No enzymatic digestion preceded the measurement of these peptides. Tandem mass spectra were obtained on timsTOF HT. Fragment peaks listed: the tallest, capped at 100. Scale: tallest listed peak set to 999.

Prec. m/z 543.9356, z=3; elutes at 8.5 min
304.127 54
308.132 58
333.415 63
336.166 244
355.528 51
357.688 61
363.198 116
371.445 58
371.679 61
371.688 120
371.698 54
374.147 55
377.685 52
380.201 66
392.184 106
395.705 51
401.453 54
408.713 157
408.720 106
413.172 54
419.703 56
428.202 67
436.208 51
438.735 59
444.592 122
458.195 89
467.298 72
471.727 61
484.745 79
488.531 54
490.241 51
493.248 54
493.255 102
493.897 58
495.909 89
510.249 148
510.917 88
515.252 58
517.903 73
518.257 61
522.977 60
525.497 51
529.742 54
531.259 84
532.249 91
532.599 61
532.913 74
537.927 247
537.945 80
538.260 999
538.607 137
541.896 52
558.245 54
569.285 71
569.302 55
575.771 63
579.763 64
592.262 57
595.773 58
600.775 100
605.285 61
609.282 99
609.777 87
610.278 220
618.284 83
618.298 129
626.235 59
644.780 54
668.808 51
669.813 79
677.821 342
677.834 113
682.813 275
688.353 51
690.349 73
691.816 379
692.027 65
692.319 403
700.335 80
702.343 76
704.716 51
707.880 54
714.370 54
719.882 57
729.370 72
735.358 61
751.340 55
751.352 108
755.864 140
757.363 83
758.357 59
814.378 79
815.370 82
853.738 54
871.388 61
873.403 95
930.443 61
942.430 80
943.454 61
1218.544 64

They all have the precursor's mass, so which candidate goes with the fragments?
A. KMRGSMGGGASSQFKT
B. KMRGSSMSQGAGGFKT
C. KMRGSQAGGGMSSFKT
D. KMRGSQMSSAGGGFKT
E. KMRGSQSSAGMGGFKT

Select C (KMRGSQAGGGMSSFKT).

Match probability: 0.99
Assigned peaks: 538.260 -> prec-NH3+++, 692.319 -> b14++ isotope, 691.816 -> b14++, 682.813 -> b14-H2O++, 537.927 -> prec-H2O+++, 336.166 -> b6-NH3++, 408.713 -> b8++, 755.864 -> b15++, 371.688 -> b7-NH3++, 751.352 -> y15++, 609.282 -> b13-H2O++, 609.777 -> b13-NH3++, 531.259 -> b11++, 618.284 -> b13++, 757.363 -> y7, 942.430 -> y10, 700.335 -> y6, 814.378 -> y8, 569.285 -> y5, 380.201 -> b7++, 1218.544 -> b13-NH3, 471.727 -> y10++, 930.443 -> b10, 871.388 -> y9, 688.353 -> b6, 436.208 -> y9++